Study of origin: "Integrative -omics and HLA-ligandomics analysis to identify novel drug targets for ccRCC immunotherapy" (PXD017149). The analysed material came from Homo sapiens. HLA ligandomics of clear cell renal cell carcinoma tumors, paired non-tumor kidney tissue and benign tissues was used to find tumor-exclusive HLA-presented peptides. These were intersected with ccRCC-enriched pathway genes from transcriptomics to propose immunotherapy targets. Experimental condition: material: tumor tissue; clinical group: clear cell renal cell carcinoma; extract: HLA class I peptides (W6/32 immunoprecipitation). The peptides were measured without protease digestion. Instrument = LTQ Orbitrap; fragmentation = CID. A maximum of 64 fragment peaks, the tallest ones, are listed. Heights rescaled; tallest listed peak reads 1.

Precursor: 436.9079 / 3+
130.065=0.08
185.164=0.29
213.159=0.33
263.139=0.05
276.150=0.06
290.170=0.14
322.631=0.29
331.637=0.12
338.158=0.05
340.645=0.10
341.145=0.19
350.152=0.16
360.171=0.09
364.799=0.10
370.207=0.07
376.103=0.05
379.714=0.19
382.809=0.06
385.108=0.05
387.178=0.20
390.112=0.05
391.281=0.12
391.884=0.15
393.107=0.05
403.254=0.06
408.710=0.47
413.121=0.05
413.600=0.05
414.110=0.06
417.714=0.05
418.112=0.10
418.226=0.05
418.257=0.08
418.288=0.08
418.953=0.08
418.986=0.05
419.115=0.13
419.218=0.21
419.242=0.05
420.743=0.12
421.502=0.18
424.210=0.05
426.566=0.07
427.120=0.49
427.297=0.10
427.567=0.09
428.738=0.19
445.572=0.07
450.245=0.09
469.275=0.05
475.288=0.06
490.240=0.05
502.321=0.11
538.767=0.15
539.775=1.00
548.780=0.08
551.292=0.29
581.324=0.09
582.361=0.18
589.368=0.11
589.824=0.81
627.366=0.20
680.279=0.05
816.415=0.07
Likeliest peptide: LVVYPWTQRF (confidence 90%)
Modifications: none
Precursor mass error: -0.6 ppm
Assignments:
| m/z | ion |
|---|---|
| 185.164 | a(2) |
| 213.159 | b(2) |
| 276.150 | y(4)^2+ |
| 408.710 | y(6)-18^2+ |
| 417.714 | y(6)^2+ |
| 450.245 | y(3) |
| 475.288 | b(4) |
| 490.240 | y(7)-18^2+ |
| 539.775 | y(8)-18^2+ |
| 548.780 | y(8)^2+ |
| 551.292 | y(4) |
| 816.415 | y(6)-18 |